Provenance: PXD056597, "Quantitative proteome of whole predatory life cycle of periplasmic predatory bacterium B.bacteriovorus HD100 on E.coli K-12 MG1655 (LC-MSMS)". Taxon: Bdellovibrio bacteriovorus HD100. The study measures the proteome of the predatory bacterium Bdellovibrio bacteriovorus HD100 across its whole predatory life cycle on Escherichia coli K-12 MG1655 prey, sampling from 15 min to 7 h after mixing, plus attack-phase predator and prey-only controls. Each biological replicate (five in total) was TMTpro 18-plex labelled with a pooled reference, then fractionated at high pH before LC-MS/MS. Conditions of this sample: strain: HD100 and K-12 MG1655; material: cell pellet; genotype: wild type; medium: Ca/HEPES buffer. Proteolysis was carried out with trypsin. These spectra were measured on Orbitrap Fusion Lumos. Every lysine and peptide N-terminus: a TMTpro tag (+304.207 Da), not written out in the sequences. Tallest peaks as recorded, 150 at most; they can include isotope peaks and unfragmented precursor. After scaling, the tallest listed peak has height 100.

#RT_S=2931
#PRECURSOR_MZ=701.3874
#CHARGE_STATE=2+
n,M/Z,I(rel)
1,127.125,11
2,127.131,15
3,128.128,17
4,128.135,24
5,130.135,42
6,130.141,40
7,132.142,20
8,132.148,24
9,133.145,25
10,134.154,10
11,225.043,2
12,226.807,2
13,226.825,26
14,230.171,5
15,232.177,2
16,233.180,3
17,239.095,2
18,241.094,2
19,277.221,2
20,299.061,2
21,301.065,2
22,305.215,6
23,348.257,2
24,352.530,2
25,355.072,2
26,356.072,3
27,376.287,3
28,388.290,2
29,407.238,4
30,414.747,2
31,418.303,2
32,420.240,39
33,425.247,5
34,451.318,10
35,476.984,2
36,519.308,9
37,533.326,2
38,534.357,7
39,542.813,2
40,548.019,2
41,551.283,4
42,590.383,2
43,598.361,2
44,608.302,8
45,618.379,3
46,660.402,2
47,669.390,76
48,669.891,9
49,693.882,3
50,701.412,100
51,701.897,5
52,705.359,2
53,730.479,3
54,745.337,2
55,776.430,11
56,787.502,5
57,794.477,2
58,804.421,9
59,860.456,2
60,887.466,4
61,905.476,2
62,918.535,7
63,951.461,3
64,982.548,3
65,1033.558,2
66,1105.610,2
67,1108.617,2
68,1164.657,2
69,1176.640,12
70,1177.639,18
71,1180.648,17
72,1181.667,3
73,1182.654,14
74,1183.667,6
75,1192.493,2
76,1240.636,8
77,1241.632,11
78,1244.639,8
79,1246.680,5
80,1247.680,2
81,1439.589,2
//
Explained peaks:
451.318: y1
598.361: y2
794.477: y4
982.548: y6
420.240: b1
551.283: b2
608.302: b3
705.359: b4
804.421: b5
951.461: b6
534.357: y2-CH4SO
730.479: y4-CH4SO
787.502: y5-CH4SO
918.535: y6-CH4SO
887.466: b6-CH4SO
776.430: a5
669.390: precursor-CH4SO^2+
305.215: whole tag
127.125: reporter ion
127.131: reporter ion
128.128: reporter ion
128.135: reporter ion
130.135: reporter ion
130.141: reporter ion
132.142: reporter ion
132.148: reporter ion
133.145: reporter ion
134.154: reporter ion
669.891: precursor-CH4SO^2+ M+1
Call: DMGPVM(ox)K
Chance of being right: 0.99
Elemental formula: C48[13C]14H106N10[15N]4O17S2; Calculated mass: 1400.7653 Da; Backbone bonds with an ion: 6 of 6; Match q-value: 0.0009; Protein match: Glutamyl-tRNA amidotransferase (Bd0240, Q6MR59); Location: 118-124; Observed mass: 1400.760 Da